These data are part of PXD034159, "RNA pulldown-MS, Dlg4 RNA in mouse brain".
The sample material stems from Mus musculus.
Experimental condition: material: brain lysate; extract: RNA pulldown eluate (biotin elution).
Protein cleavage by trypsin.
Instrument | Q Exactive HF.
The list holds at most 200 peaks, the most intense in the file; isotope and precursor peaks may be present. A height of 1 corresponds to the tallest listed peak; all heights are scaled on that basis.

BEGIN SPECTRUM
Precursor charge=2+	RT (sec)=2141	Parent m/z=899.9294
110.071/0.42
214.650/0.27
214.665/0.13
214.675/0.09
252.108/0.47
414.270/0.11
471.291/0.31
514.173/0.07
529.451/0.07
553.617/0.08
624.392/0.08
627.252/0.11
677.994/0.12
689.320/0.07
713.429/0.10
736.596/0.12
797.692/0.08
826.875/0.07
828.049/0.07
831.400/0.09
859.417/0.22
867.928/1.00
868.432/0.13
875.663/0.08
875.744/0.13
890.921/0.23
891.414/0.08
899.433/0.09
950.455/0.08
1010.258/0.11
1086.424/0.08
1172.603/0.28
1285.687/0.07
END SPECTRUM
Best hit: HNM(ox)DIGTWDNKGPVAK (prob. 99%)
PTMs: oxidation on M3 | Elemental formula: C77H119N23O25S | Monoisotopic mass: 1797.8468 Da | Bond coverage: 8 of 15 | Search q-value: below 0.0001 | Source protein: YTH domain-containing family protein 2 (Ythdf2, Q91YT7) | Position in protein: 271-286 | Precursor neutral mass: 1797.844 Da | Order taken from the database: M3-D4, G6-D9, N10-K11, P13-A15
Ions assigned: p-CH4SO^2+ = 867.928, b2 = 252.108, Imm-H = 110.071, y5 = 471.291, y11 = 1172.603, p-H2O^2+ = 890.921, p-CH4SO^2+ isotope = 868.432, y4 = 414.270, b5 = 627.252, y7 = 713.429, y15^2+ = 831.400, b9 = 1086.424, b4 = 514.173, y12 = 1285.687, b15^2+ = 826.875